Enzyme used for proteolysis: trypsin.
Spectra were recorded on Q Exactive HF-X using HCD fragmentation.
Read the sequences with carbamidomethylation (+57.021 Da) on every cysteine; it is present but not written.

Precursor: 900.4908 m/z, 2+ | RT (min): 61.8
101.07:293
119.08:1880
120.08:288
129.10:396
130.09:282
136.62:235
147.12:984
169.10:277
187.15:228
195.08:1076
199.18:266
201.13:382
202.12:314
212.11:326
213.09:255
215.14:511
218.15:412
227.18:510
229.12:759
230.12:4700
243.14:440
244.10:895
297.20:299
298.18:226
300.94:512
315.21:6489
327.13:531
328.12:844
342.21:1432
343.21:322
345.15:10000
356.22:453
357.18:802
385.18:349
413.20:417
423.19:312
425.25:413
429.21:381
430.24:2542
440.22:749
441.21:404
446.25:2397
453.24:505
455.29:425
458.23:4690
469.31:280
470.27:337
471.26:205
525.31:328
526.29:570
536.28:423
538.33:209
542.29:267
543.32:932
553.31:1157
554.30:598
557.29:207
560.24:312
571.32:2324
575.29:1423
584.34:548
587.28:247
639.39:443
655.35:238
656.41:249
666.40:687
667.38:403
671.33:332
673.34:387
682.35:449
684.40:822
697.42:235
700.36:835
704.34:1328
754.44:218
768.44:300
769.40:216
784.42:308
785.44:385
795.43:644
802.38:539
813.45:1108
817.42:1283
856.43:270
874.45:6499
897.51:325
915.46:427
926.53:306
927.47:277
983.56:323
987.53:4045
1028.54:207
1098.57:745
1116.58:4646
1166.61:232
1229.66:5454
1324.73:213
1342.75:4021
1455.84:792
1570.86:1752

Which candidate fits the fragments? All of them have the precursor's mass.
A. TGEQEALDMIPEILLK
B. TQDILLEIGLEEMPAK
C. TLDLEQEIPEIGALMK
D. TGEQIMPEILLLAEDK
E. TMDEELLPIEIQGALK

B - TQDILLEIGLEEMPAK. Counting the matched b and y ions gives 1 for A, 22 for B, 3 for C, 2 for D and 2 for E.

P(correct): 99%
Identified fragments:
m/z 147.12: y1+
m/z 218.15: y2+
m/z 315.21: y3+
m/z 446.25: y4+
m/z 575.29: y5+
m/z 704.34: y6+
m/z 817.42: y7+
m/z 874.45: y8+
m/z 987.53: y9+
m/z 1116.58: y10+
m/z 1229.66: y11+
m/z 1342.75: y12+
m/z 1455.84: y13+
m/z 1570.86: y14+
m/z 230.12: b2+
m/z 345.15: b3+
m/z 458.23: b4+
m/z 571.32: b5+
m/z 684.40: b6+
m/z 813.45: b7+
m/z 926.53: b8+
m/z 983.56: b9+
m/z 129.10: y1-H2O+
m/z 130.09: y1-NH3+
m/z 201.13: y2-NH3+
m/z 297.20: y3-H2O+
m/z 298.18: y3-NH3+
m/z 557.29: y5-H2O+
m/z 856.43: y8-H2O+
m/z 1098.57: y10-H2O+
m/z 1324.73: y12-H2O+
m/z 212.11: b2-H2O+
m/z 213.09: b2-NH3+
m/z 327.13: b3-H2O+
m/z 328.12: b3-NH3+
m/z 440.22: b4-H2O+
m/z 441.21: b4-NH3+
m/z 553.31: b5-H2O+
m/z 554.30: b5-NH3+
m/z 666.40: b6-H2O+
m/z 795.43: b7-H2O+
m/z 202.12: a2+
m/z 430.24: a4+
m/z 543.32: a5+
m/z 656.41: a6+
m/z 169.10: int(PA)
m/z 199.18: int(IL-CO)
m/z 215.14: int(LE-CO)
m/z 227.18: int(IL)
m/z 229.12: int(DI)
m/z 243.14: int(LE)
m/z 244.10: int(QD)
m/z 342.21: int(DIL)
m/z 356.22: int(LLE)
m/z 357.18: int(QDI)
m/z 429.21: int(GLEE)
m/z 455.29: int(DILL)
m/z 469.31: int(ILLE)
m/z 470.27: int(QDIL)
m/z 101.07: immonium Q